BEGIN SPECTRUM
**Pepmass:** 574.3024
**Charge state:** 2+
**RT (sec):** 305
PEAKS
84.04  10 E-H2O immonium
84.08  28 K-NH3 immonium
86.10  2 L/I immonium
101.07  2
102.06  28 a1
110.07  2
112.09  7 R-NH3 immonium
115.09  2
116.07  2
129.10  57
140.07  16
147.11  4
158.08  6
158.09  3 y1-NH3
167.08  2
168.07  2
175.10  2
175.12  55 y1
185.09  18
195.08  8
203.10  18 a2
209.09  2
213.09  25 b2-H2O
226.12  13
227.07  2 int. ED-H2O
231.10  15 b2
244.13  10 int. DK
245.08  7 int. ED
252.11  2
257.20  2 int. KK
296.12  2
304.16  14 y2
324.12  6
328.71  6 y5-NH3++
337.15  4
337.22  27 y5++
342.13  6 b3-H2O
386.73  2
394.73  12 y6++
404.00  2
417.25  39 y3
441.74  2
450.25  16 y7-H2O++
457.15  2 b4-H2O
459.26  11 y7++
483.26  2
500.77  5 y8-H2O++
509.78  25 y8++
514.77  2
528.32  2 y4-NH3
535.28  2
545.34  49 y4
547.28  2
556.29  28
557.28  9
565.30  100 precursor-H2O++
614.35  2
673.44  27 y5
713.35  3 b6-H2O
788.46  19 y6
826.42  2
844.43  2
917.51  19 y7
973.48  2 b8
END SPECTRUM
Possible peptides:
1. ETEDKKLER (prob. 99%)
Modifications: none
Elemental formula: C47H82N14O19
Precursor mass error: +1.9 ppm
Explained intensity: 74%
Taxon: Mus musculus
Residues whose order the peaks leave open: none

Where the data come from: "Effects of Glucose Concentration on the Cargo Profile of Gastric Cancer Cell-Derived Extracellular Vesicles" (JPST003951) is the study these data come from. organism=Mus musculus. Recorded for this sample: strain: GAN-KP gastric cancer cells; material: extracellular vesicles from conditioned medium. Proteolysis was carried out with trypsin. The mass spectrometer used for acquisition was Q Exactive.